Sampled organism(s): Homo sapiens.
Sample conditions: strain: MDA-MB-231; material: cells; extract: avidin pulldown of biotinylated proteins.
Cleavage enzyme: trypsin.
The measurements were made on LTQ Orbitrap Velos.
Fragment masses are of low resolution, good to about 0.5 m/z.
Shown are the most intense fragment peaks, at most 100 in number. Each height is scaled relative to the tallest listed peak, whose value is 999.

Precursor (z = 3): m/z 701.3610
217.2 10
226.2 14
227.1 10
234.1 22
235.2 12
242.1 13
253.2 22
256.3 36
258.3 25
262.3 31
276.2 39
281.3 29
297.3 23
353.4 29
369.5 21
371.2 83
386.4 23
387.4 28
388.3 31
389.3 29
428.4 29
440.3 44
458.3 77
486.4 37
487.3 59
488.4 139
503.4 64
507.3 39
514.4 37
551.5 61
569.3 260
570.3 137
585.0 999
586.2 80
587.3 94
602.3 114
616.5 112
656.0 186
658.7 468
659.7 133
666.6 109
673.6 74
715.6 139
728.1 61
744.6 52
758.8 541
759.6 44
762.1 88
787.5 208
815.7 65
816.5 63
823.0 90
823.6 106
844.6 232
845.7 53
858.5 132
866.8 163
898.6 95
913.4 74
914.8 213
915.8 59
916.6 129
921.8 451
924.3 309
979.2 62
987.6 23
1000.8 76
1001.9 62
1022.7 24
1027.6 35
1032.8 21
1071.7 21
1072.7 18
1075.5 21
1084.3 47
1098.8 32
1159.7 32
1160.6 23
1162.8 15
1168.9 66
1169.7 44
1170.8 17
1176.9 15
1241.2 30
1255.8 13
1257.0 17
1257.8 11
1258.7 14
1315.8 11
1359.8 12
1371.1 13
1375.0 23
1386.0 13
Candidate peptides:
1) [+27.9949]-VQDSEISFPAGVEVQVLEK 85%
2) anything else 15%
Calculated mass: 2101.0579 Da; Backbone bonds with an ion: 14 of 18; Protein match: SH3 and PX domain-containing protein 2A (SH3PXD2A, Q5TCZ1)
Peak annotations: 276.2: y2, 488.4: y4, 616.5: y5, 715.6: y6, 844.6: y7, 1000.8: y9, 1071.7: y10, 1168.9: y11, 585.0: y11++, 1315.8: y12, 658.7: y12++, 758.8: y14++, 823.0: y15++, 866.8: y16++, 924.3: y17++, 256.3: b2, 371.2: b3, 458.3: b4, 587.3: b5, 787.5: b7, 1159.7: b11, 1258.7: b12, 258.3: y2-H2O, 353.4: b3-H2O, 440.3: b4-H2O, 569.3: b5-H2O, 916.6: b8-H2O, 507.3: b9-H2O++, 845.7: y7 isotope, 1001.9: y9 isotope, 1160.6: b11 isotope, 1169.7: y11 isotope